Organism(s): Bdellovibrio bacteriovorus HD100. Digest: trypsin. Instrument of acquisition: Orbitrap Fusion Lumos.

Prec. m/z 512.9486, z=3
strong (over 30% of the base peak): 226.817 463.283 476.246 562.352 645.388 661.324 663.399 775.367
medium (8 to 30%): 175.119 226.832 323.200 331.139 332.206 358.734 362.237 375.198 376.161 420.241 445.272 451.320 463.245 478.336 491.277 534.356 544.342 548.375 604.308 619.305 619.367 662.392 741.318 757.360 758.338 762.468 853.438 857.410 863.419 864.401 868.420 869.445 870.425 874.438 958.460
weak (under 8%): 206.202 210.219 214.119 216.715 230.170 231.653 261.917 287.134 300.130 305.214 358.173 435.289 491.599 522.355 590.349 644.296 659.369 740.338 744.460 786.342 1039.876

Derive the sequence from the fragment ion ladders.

For precursor m/z 512.9486 and charge 3+: neutral mass 1535.824 Da.

y ladder, read from the C-terminal end, beginning with water plus a proton (19.018):
y1 175.119: +156.101 = R
y3 375.198: +200.079 = a mass that would fit A + E, or C + P
y4 476.246: +101.048 = T
y5 604.308: +128.062 = Q
y6 661.324: +57.016 = G
y7 775.367: +114.043 = N
y8 874.438: +99.071 = V
From the final y ion to the full peptide (MH+): 662.39 = a gap that this step does not resolve

Beginning at a proton (1.007), read the b ions from the N-terminus:
b1 362.237: +361.230 = G with the terminal +304.21
b2 463.283: +101.046 = T
b3 562.352: +99.069 = V
b4 663.399: +101.047 = T
b5 762.468: +99.069 = V

Result: (+304.21)-GTVTVNGQT<gap 200.079>R, incomplete where a mass is shown.

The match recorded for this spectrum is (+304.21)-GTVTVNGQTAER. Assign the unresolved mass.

AE accounts for the 200.079 gap (calc. 200.080).
The whole peptide comes to 1535.823 Da, against 1535.824 measured.

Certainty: 0.99
Peak identities:
175.119,y1
214.119,VN internal
287.134,y2-17
300.130,NGQ internal
305.214,whole tag
358.173,y3-17
362.237,b1
375.198,y3
435.289,a2
445.272,b2-18
463.283,b2
476.246,y4
534.356,a3
544.342,b3-18
562.352,b3
604.308,y5
644.296,y6-17
645.388,b4-18
661.324,y6
663.399,b4
744.460,b5-18
757.360,y7-18
758.338,y7-17
762.468,b5
775.367,y7
857.410,y8-17
874.438,y8
958.460,y9-17